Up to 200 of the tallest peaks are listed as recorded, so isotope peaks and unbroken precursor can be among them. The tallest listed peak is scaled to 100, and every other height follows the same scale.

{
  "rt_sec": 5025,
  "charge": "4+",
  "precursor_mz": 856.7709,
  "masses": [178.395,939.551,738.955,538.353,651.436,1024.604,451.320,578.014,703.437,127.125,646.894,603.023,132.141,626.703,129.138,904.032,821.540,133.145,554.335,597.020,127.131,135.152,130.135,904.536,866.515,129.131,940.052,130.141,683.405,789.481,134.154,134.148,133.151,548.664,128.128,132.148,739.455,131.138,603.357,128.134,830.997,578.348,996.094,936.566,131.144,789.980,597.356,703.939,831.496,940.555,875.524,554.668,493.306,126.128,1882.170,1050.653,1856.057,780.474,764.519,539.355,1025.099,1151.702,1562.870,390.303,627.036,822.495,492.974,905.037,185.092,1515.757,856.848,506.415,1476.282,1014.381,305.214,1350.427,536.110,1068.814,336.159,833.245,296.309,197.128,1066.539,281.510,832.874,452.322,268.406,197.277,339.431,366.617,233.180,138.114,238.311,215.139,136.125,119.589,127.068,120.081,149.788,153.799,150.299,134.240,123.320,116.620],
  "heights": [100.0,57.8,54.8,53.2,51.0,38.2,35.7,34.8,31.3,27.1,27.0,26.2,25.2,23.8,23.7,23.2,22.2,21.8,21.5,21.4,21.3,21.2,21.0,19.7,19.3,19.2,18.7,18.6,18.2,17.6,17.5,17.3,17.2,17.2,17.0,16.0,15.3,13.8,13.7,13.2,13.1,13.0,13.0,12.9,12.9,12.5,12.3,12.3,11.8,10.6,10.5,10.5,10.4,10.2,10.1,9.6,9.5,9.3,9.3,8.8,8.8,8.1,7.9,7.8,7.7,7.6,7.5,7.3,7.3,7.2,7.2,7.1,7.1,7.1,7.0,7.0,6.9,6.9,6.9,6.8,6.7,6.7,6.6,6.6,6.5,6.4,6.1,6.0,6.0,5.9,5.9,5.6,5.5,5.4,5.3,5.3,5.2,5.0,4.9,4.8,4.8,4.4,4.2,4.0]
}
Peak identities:
451.320	y1 +K(tmtpro)
538.353	y2 +S
651.436	y3 +I
764.519	y4 +I
821.540	y5 +G
936.566	y6 +D
646.894	b7++
703.437	b8++ +L
738.955	b9++ +A
789.481	b10++ +T
875.524	b12++ +TA
904.032	b13++ +G
939.551	b14++ +A
996.094	b15++ +L
1024.604	b16++ +G
780.474	b10-H2O++
830.997	b11-H2O++
866.515	b12-H2O++
197.128	internal LT-H2O
215.139	internal LT
305.214	tag ion
126.128	tag reporter
127.125	tag reporter
127.131	tag reporter
128.128	tag reporter
128.134	tag reporter
129.131	tag reporter
129.138	tag reporter
130.135	tag reporter
130.141	tag reporter
131.138	tag reporter
131.144	tag reporter
132.141	tag reporter
132.148	tag reporter
133.145	tag reporter
133.151	tag reporter
134.148	tag reporter
134.154	tag reporter
135.152	tag reporter
452.322	y1 isotope
539.355	y2 isotope
703.939	b8++ isotope
739.455	b9++ isotope
789.980	b10++ isotope
831.496	b11-H2O++ isotope
904.536	b13++ isotope
905.037	b13++ 2nd isotope
940.052	b14++ isotope
940.555	b14++ 2nd isotope
1025.099	b16++ isotope
Candidate peptides:
1. (tmtpro)-GK(tmtpro)PNSTVLATTAGALGLLTLDGIISK(tmtpro)	near certain
Modified residues: a TMTpro tag on the N-terminus, a TMTpro tag on K2 and a TMTpro tag on K26
Chemical formula: C135[13C]21H270N32[15N]6O45
Precursor error: +0.3 ppm
Explained intensity: 62%
Backbone bonds with an ion: 15 of 25
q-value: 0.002
Protein: Mitochondrial outer membrane protein OM14 (OM14, P38325)
Precursor neutral mass: 3423.054 Da
Order taken from the database: G1-V7, T11-A12, L17-L20

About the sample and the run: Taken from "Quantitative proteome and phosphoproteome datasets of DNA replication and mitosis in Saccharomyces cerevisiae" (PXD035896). The specimen is from Saccharomyces cerevisiae. The study profiles proteome and phosphoproteome changes during S-phase progression and mitotic arrest in budding yeast. Triplicate cultures were synchronized in G1 with alpha factor and released into fresh medium (harvested at 30 and 40 min, early and late S-phase) or into nocodazole (harvested at 90 min, mitotic arrest). Samples were multiplexed with TMT isobaric tags. Sample conditions: strain: W303; material: cells; genotype: wild type; medium: YEPD (yeast extract, peptone, glucose); method: TMT isobaric labelling. Cleavage enzyme: trypsin. Which fragmentation method? HCD.